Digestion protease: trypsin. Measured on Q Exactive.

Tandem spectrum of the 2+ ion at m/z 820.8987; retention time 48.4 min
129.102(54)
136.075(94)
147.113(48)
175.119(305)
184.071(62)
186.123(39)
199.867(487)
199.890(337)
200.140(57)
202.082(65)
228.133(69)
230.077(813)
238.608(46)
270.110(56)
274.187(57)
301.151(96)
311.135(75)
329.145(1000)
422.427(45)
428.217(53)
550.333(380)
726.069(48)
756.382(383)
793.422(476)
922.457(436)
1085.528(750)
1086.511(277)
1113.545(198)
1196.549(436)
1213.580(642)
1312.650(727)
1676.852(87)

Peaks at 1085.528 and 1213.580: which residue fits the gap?
Observed difference: 128.052. Matching residue: glutamine (Q). Residue mass: 128.059.

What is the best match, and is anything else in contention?
NDVVQYEQDYIVR (near certain, 99%)

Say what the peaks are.
136.075 (imm(Y)); 175.119 (y1); 200.140 (VQ-CO internal); 202.082 (a2); 228.133 (VQ internal); 230.077 (b2); 274.187 (y2); 301.151 (a3); 311.135 (b3-H2O); 329.145 (b3); 428.217 (b4); 550.333 (y4); 793.422 (y6); 922.457 (y7); 1085.528 (y8); 1196.549 (y9-NH3); 1213.580 (y9); 1312.650 (y10)

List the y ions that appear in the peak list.
y1, y2, y4, y6, y7, y8, y9 and y10.

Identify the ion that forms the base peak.
The identity of the m/z 329.145 peak is b3: the first 3 residues (NDV), charge 1+.

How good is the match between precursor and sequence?
Computed m/z 820.8994, giving -0.8 ppm error.